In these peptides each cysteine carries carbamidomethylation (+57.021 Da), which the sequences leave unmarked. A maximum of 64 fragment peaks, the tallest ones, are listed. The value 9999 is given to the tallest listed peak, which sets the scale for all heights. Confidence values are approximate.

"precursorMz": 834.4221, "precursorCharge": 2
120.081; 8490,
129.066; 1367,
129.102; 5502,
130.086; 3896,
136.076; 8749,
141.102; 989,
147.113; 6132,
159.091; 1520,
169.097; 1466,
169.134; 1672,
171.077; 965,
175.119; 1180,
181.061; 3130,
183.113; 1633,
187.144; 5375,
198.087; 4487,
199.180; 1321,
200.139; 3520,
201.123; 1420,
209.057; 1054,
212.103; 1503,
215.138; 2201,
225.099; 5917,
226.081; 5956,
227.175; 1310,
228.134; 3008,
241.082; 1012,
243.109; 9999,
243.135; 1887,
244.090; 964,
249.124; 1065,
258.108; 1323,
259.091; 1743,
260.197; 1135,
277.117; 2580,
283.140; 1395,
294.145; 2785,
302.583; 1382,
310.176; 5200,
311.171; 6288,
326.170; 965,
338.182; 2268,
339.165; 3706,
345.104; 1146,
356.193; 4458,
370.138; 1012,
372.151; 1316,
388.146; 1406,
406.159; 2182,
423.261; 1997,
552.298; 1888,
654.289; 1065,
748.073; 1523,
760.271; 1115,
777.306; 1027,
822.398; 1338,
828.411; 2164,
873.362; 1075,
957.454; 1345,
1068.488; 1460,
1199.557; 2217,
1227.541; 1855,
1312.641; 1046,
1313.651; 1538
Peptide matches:
- QNILNQEFEELYK - high, 99%
Bond coverage: 9 of 12
Protein's organism: Plasmodium falciparum
Peak assignments:
120.081; 8490 <imm(F)>,
129.066; 1367 <none>,
129.102; 5502 <y1-H2O>,
130.086; 3896 <y1-NH3>,
136.076; 8749 <imm(Y)>,
141.102; 989 <none>,
147.113; 6132 <y1>,
159.091; 1520 <none>,
169.097; 1466 <none>,
169.134; 1672 <none>,
171.077; 965 <none>,
175.119; 1180 <none>,
181.061; 3130 <none>,
183.113; 1633 <none>,
187.144; 5375 <none>,
198.087; 4487 <none>,
199.180; 1321 <internal IL-CO>,
200.139; 3520 <internal NI-CO>,
201.123; 1420 <none>,
209.057; 1054 <none>,
212.103; 1503 <none>,
215.138; 2201 <internal EL-CO>,
225.099; 5917 <b2-H2O>,
226.081; 5956 <b2-NH3>,
227.175; 1310 <internal IL>,
228.134; 3008 <internal NI>,
241.082; 1012 <internal EE-H2O>,
243.109; 9999 <b2>,
243.135; 1887 <internal EL>,
244.090; 964 <none>,
249.124; 1065 <internal EF-CO>,
258.108; 1323 <internal QE>,
259.091; 1743 <internal EE>,
260.197; 1135 <none>,
277.117; 2580 <internal EF>,
283.140; 1395 <none>,
294.145; 2785 <none>,
302.583; 1382 <none>,
310.176; 5200 <y2>,
311.171; 6288 <none>,
326.170; 965 <none>,
338.182; 2268 <b3-H2O>,
339.165; 3706 <b3-NH3>,
345.104; 1146 <none>,
356.193; 4458 <b3>,
370.138; 1012 <none>,
372.151; 1316 <internal NQE>,
388.146; 1406 <none>,
406.159; 2182 <internal EFE>,
423.261; 1997 <y3>,
552.298; 1888 <y4>,
654.289; 1065 <none>,
748.073; 1523 <none>,
760.271; 1115 <none>,
777.306; 1027 <none>,
822.398; 1338 <none>,
828.411; 2164 <y6>,
873.362; 1075 <none>,
957.454; 1345 <y7>,
1068.488; 1460 <y8-NH3>,
1199.557; 2217 <y9>,
1227.541; 1855 <none>,
1312.641; 1046 <y10>,
1313.651; 1538 <y10 13C>

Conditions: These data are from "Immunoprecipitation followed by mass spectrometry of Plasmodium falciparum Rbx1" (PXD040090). Sample source (organism): Plasmodium falciparum 3D7. Recorded for this sample: genotype: episomal PfRbx1-myc expression; treatment: Myc-Trap immunoprecipitation; extract: anti-Myc immunoprecipitate eluate. Protein cleavage by trypsin. MS/MS on Q Exactive HF, fragmentation by HCD.